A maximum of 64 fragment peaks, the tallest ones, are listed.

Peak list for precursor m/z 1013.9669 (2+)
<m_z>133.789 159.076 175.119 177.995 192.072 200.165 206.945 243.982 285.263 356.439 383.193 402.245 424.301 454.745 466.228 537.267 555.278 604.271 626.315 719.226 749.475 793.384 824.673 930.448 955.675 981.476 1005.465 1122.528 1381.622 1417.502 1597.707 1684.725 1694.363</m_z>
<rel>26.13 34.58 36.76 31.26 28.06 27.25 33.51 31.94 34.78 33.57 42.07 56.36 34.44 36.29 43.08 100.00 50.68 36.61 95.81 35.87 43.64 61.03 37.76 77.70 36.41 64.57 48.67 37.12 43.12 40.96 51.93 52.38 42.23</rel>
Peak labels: 175.119: y1 +R; 402.245: y3 +NL; 793.384: y6 +LM(diox)D; 930.448: y7 +H; 1381.622: y11; 1597.707: y13 +TD; 1684.725: y14 +S; 159.076: b2 +TG
Match: TGAISTDAENHHLM(diox)DNLR
How sure: low
Neutral mass: 2025.919 Da

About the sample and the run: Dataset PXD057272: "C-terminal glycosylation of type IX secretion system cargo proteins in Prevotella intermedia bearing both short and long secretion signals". This one is from Prevotella intermedia ATCC 25611 = DSM 20706. Conditions of this sample: strain: ATCC 25611; medium: brain-heart infusion and tryptic soy broth with hemin, vitamin K and cysteine; time: 24 h growth. Protein cleavage by trypsin. The data come from Orbitrap Fusion Lumos.